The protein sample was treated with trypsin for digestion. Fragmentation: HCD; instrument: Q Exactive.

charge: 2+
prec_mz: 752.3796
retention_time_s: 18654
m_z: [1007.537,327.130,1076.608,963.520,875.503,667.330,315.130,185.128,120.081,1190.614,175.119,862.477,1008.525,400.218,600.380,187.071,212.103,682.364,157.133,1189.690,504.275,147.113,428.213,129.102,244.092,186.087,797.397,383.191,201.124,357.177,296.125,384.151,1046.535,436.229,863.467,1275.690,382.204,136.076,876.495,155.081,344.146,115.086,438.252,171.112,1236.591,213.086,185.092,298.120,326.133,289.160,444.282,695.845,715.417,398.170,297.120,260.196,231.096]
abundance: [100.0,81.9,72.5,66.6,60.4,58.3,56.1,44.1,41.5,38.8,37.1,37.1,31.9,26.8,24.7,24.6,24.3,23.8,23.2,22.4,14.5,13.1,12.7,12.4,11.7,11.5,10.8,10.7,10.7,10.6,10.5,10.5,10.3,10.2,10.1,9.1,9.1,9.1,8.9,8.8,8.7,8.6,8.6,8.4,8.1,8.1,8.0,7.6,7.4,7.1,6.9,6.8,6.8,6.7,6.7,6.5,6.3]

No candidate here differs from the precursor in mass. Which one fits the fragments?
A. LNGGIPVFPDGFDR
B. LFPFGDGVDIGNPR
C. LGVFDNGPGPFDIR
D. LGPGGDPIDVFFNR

D fits best.

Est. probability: 99%
Peak labels:
ion	m/z
immonium F	120.081
b2	171.112
y1	175.119
internal GPG	212.103
y2	289.160
internal PGGD	327.130
b5	382.204
internal GDPI	383.191
y3	436.229
y8(2+)	504.275
y12(2+)	667.330
y5	682.364
y13(2+)	695.845
y6	797.397
y8	1007.537
y11	1236.591
Apparently also in the isolation window: AGGEILTFDQLALR (2+), giving b3 186.087, b4 315.130, b5 428.213, y5 600.380, y7 862.477, y8 963.520, y9 1076.608, y10 1189.690